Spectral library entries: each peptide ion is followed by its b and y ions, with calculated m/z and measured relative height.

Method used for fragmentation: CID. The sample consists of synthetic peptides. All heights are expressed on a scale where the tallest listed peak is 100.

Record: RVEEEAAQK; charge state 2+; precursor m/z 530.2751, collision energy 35
209.126,1 = y4^2
256.177,3 = b2
275.171,17 = y2
322.156,8 = b5^2
346.208,13 = y3
357.674,10 = b6^2
385.219,14 = b3
393.193,7 = b7^2
402.690,3 = y7^2
417.246,33 = y4
452.225,53 = y8^2
514.262,100 = b4
546.288,8 = y5
643.305,64 = b5
675.331,9 = y6
714.342,64 = b6
785.379,65 = b7
903.442,2 = y8
913.437,69 = b8

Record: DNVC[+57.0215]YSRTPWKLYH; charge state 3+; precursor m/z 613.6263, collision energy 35
230.077,14 = b2
319.140,4 = y2
329.146,6 = b3
422.229,3 = y6^2
432.224,3 = y3
448.190,1 = b7^2
489.176,2 = b4
498.714,3 = b8^2
550.804,3 = y8^2
560.319,7 = y4
594.320,15 = y9^2
640.280,1 = b10^2
652.240,2 = b5
675.851,37 = y10^2
704.327,1 = b11^2
739.272,2 = b6
746.398,8 = y5
755.867,100 = y11^2
760.869,9 = b12^2
805.401,43 = y12^2
842.401,22 = b13^2
843.451,18 = y6
862.422,1 = y13^2
895.373,2 = b7
944.499,2 = y7
996.420,4 = b8
1093.473,1 = b9
1100.600,1 = y8
1187.632,1 = y9
1279.552,1 = b10
1350.695,1 = y10
1407.647,1 = b11
1510.726,1 = y11

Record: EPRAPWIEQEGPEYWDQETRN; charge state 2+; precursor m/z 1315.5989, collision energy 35
383.204,1 = b3
390.210,1 = y3
454.241,1 = b4
519.252,1 = y4
551.294,1 = b5
647.311,12 = y5
647.315,12 = b11^2
669.291,1 = y10^2
697.802,1 = y11^2
737.373,1 = b6
760.362,1 = b13^2
762.323,1 = y12^2
762.338,1 = y6
841.894,1 = b14^2
850.457,2 = b7
890.874,1 = y14^2
947.416,1 = y15^2
948.417,1 = y7
979.500,2 = b8
992.447,1 = b16^2
1040.456,1 = y16^2
1056.477,1 = b17^2
1088.982,1 = y17^2
1107.558,3 = b9
1111.480,5 = y8
1120.998,1 = b18^2
1124.501,1 = y18^2
1202.551,9 = y19^2
1236.601,4 = b10
1251.078,100 = y20^2
1293.622,1 = b11
1337.576,1 = y10
1390.675,1 = b12
1394.597,9 = y11
1519.718,2 = b13
1523.640,1 = y12
1651.698,2 = y13
1682.781,1 = b14
1780.741,1 = y14
1868.860,1 = b15
1893.825,1 = y15
1983.887,7 = b16

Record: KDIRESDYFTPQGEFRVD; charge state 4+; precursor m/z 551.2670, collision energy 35
171.776,1 = b4^3
179.110,1 = b3^2
195.111,1 = y3^2
233.113,2 = y2
244.129,3 = b2
257.161,1 = b4^2
282.143,1 = b7^3
333.166,2 = y5^2
357.213,2 = b3
361.677,7 = y6^2
365.198,2 = b6^2
385.521,2 = b9^3
389.214,4 = y3
419.203,4 = b10^3
422.712,2 = b7^2
425.706,1 = y7^2
451.554,6 = b11^3
474.233,43 = y8^2
494.240,27 = b12^3
504.243,6 = b8^2
513.248,30 = b13^3
513.314,30 = b4
524.757,9 = y9^2
536.283,33 = y4
556.262,2 = b14^3
577.777,8 = b9^2
598.291,4 = y10^2
628.301,100 = b10^2
642.357,2 = b5
657.318,11 = b16^3
665.325,8 = y5
676.828,6 = b11^2
690.341,18 = b17^3
722.347,46 = y6
729.389,3 = b6
737.336,5 = y12^2
740.857,37 = b12^2
769.368,9 = b13^2
833.889,3 = b14^2
844.416,1 = b7
845.373,1 = y14^2
850.405,3 = y7
907.423,1 = b15^2
923.424,1 = y15^2
947.458,2 = y8
985.474,1 = b16^2
1007.479,1 = b8
1037.479,1 = y17^2
1048.506,1 = y9
1154.548,1 = b9
1195.574,1 = y10
1255.595,1 = b10

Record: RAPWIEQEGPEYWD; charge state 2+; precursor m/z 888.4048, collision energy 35
320.124,4 = y2
325.198,1 = b3
441.235,1 = b7^2
483.187,5 = y3
511.278,4 = b4
534.267,1 = b9^2
582.793,1 = b10^2
612.230,1 = y4
624.362,16 = b5
647.315,5 = b11^2
709.283,8 = y5
728.846,20 = b12^2
753.404,11 = b6
766.304,17 = y6
821.886,100 = b13^2
881.463,3 = b7
895.347,1 = y7
1010.505,20 = b8
1023.405,7 = y8
1067.527,12 = b9
1152.448,10 = y9
1164.580,1 = b10
1265.532,4 = y10
1293.622,14 = b11
1451.611,1 = y11
1456.686,24 = b12
1548.664,7 = y12

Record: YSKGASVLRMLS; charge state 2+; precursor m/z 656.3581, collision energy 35
219.134,1 = y2
251.103,2 = b2
347.182,1 = b7^2
350.174,1 = y3
379.198,5 = b3
403.234,1 = y7^2
436.219,5 = b4
467.263,1 = y9^2
481.775,8 = b9^2
506.276,15 = y4
507.256,14 = b5
531.310,89 = y10^2
547.295,15 = b10^2
574.826,28 = y11^2
603.837,69 = b11^2
619.360,24 = y5
693.357,7 = b7
718.428,15 = y6
805.460,43 = y7
806.441,22 = b8
876.497,18 = y8
933.519,100 = y9
962.542,7 = b9
1061.614,5 = y10
1093.582,3 = b10
1148.646,1 = y11
1206.666,1 = b11

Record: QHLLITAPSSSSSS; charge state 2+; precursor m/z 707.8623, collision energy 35
266.125,1 = b2
280.114,1 = y3
367.146,2 = y4
379.209,3 = b3
389.235,1 = b7^2
454.178,3 = y5
481.277,2 = b9^2
492.293,7 = b4
541.210,4 = y6
568.309,4 = b11^2
605.377,30 = b5
611.825,5 = b12^2
638.263,100 = y7
655.341,21 = b13^2
709.300,1 = y8
777.462,63 = b7
810.348,26 = y9
874.515,2 = b8
923.432,9 = y10
961.547,5 = b9
1036.516,1 = y11
1048.579,5 = b10
1135.611,5 = b11
1149.600,1 = y12
1222.643,3 = b12
1286.659,1 = y13
1309.675,1 = b13

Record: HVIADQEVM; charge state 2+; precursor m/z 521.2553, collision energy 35
150.058,4 = y1
211.132,1 = b4^2
237.135,1 = b2
249.127,7 = y2
332.674,1 = b6^2
350.219,1 = b3
378.169,1 = y3
397.196,12 = b7^2
421.256,1 = b4
446.730,100 = b8^2
506.228,2 = y4
536.283,2 = b5
621.255,1 = y5
664.341,3 = b6
692.292,1 = y6
793.384,29 = b7
805.376,1 = y7
892.452,37 = b8
904.444,1 = y8

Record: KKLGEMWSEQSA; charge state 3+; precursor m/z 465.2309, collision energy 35
129.102,1 = b2^2
177.087,9 = y2
214.155,1 = b4^2
257.197,1 = b2
278.676,1 = b5^2
305.146,1 = y3
344.197,3 = b6^2
370.281,1 = b3
437.236,8 = b7^2
480.752,2 = b8^2
521.220,1 = y5
545.273,17 = b9^2
556.345,1 = b5
609.303,100 = b10^2
633.295,2 = y11^2
652.819,50 = b11^2
687.386,1 = b6
707.299,1 = y6
838.340,1 = y7
873.465,1 = b7
960.497,1 = b8
1089.540,1 = b9